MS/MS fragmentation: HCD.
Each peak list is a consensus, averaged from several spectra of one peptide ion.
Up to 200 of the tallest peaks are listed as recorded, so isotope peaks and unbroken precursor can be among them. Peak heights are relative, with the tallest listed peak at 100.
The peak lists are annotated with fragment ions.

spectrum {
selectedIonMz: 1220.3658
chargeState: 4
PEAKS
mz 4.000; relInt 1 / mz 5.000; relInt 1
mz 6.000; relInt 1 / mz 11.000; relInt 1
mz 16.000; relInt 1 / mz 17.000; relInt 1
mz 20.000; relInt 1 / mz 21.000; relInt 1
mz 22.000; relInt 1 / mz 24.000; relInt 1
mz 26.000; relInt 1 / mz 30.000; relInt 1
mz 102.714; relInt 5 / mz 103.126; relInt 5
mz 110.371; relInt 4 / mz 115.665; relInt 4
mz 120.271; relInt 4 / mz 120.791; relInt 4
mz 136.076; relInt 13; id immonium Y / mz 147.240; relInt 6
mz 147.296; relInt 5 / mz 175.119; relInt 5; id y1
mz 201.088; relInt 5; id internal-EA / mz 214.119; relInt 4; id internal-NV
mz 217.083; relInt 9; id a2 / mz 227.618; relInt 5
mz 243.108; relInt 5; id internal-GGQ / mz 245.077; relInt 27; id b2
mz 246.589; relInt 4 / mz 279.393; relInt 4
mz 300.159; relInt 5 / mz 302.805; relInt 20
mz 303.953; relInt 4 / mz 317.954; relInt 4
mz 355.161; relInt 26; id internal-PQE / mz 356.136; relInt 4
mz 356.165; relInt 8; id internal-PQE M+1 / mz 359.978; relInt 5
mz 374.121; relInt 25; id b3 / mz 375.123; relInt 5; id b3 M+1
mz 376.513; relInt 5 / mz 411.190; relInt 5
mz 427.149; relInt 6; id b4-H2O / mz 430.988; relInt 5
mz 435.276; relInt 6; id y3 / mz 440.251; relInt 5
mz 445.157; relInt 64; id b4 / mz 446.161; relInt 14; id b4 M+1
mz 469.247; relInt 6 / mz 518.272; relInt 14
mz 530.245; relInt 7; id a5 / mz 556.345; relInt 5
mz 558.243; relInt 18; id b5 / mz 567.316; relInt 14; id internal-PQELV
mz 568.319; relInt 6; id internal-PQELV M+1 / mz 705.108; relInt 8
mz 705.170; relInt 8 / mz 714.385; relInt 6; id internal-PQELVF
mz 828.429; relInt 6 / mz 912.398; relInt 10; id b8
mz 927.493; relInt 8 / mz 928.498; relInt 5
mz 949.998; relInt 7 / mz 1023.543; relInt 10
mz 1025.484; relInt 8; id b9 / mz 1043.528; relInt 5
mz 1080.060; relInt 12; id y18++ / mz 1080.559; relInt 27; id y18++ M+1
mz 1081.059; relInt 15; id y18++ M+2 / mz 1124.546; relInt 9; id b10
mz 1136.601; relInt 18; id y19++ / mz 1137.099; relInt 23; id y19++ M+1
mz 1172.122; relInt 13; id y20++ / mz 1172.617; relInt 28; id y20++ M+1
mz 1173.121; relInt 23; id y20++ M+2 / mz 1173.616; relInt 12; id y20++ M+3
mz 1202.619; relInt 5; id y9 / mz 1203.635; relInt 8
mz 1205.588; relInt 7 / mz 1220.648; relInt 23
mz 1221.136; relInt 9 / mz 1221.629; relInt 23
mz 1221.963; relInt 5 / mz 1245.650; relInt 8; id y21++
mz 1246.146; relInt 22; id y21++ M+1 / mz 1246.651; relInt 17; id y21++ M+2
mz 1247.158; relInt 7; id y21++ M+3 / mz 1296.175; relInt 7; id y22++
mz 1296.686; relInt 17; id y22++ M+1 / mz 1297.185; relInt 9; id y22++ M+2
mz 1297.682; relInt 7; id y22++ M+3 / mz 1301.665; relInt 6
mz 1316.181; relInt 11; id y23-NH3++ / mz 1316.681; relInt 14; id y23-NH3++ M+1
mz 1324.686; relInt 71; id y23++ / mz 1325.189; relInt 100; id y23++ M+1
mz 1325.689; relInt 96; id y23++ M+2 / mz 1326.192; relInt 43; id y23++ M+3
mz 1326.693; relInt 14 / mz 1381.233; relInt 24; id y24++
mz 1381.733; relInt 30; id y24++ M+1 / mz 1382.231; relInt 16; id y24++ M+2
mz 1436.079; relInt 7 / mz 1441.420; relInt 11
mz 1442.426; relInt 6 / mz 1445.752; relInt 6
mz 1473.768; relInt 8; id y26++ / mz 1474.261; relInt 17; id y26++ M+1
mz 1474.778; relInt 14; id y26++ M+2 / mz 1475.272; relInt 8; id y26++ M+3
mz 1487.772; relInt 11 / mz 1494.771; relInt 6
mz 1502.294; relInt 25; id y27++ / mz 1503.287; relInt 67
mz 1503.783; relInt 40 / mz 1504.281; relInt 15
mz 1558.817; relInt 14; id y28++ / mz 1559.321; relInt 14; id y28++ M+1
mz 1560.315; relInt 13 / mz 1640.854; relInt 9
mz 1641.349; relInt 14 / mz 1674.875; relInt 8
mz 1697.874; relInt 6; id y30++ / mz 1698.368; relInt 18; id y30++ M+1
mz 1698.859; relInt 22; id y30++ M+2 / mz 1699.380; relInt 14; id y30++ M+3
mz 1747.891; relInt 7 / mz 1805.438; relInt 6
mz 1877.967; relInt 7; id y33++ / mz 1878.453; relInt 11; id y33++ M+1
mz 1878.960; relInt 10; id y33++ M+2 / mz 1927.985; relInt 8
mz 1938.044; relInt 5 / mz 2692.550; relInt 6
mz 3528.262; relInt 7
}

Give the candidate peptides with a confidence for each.
DEEALPQELVFNVDYLGGQIGTFAINFSRPAGQVIAQYYEFLR
How sure: almost certain, 99%

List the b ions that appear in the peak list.
b2, b3, b4, b5, b8, b9 and b10.

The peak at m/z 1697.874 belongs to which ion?
m/z 1697.874 is due to y30++, that is, the last 30 residues (DYLGGQIGTFAINFSRPAGQVIAQYYEFLR), charge 2+.

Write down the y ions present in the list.
y1, y3, y9, y18, y19, y20, y21, y22, y23, y24, y26, y27, y28, y30 and y33.